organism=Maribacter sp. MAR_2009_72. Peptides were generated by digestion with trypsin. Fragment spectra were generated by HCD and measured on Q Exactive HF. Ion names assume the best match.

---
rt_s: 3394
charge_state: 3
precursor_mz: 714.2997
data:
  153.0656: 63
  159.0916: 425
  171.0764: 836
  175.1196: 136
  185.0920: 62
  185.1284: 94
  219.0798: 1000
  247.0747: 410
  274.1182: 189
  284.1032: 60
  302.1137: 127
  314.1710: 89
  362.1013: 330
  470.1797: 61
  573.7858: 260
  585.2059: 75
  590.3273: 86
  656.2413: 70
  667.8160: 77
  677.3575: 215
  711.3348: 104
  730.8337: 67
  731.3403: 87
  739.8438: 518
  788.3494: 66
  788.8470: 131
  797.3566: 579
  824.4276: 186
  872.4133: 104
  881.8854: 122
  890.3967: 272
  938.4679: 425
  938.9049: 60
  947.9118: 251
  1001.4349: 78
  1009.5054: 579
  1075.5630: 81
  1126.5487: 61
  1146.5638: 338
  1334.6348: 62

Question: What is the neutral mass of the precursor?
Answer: From (m/z − 1.00728) × 3 we get 2139.877 Da.

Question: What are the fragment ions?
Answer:
159.09,imm(W)
175.12,y1
219.08,a2
247.07,b2
274.12,int(DW-CO)
302.11,int(DW)
362.10,b3
573.79,y10 2+
590.33,y5
667.82,y12 2+
677.36,y6
711.33,y13 2+
730.83,y14-H2O 2+
731.34,y14-H2O 2+ M+1
739.84,y14 2+
788.35,y15-H2O 2+
788.85,y15-NH3 2+
797.36,y15 2+
824.43,y7
881.89,y16-NH3 2+
890.40,y16 2+
938.47,y8
938.90,y17-H2O 2+
947.91,y17 2+
1009.51,y9
1146.56,y10
1334.63,y12

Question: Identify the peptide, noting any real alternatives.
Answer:
#1 DMDWN[+0.9840]GSGMHANFSNSTLR, confident, 99%